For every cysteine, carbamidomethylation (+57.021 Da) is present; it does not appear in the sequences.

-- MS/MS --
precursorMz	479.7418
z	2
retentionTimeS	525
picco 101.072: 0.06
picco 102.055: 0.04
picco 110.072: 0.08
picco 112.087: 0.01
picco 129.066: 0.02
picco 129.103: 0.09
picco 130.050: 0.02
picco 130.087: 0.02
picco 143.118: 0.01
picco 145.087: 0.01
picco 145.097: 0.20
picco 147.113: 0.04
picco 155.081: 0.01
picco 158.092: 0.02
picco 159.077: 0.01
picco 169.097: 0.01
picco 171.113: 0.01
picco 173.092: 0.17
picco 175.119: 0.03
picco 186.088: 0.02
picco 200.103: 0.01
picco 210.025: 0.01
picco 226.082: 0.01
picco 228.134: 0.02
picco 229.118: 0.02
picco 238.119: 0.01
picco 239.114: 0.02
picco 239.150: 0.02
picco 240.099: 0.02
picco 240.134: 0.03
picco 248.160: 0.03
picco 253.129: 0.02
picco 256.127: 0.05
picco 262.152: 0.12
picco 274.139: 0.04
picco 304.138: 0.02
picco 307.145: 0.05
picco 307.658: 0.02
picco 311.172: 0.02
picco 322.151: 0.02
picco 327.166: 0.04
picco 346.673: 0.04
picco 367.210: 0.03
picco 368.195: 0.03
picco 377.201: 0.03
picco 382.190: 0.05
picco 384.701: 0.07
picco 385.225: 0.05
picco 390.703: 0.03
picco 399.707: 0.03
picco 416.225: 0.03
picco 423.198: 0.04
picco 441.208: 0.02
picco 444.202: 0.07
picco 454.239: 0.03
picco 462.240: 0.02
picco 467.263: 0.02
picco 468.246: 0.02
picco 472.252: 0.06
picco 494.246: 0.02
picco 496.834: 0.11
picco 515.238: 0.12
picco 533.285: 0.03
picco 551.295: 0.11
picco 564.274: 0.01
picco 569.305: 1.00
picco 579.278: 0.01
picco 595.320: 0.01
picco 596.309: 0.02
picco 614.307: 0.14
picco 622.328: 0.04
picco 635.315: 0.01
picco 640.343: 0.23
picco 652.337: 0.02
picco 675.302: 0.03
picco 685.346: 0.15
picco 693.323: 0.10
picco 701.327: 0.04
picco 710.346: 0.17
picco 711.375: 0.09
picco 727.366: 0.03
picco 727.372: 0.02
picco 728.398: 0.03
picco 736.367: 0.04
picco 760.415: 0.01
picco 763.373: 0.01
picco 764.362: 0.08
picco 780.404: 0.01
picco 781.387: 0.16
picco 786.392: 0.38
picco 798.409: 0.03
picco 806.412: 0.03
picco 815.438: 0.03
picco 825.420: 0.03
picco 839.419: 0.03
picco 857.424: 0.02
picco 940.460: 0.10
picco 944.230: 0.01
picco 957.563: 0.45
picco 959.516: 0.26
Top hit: TATAVAHCK [almost certain]
Molecular formula: C39H67N13O13S
Bonds covered: 8 of 8
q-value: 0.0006
Measured neutral mass: 957.469 Da
Stretches of unproven order: none
Explained peaks:
147.113,y1
307.145,y2
444.202,y3
515.238,y4
614.307,y5
307.658,y5^2+
685.346,y6
786.392,y7
857.424,y8
173.092,b2
274.139,b3
652.337,b7
129.103,y1-18
130.087,y1-17
839.419,y8-18
155.081,b2-18
256.127,b3-18
327.166,b4-18
145.097,a2
110.072,H immonium

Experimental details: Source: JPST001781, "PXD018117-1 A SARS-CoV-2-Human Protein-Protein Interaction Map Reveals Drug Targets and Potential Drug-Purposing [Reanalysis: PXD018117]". Proteins were proteolysed with trypsin. The instrument used was Q Exactive Plus.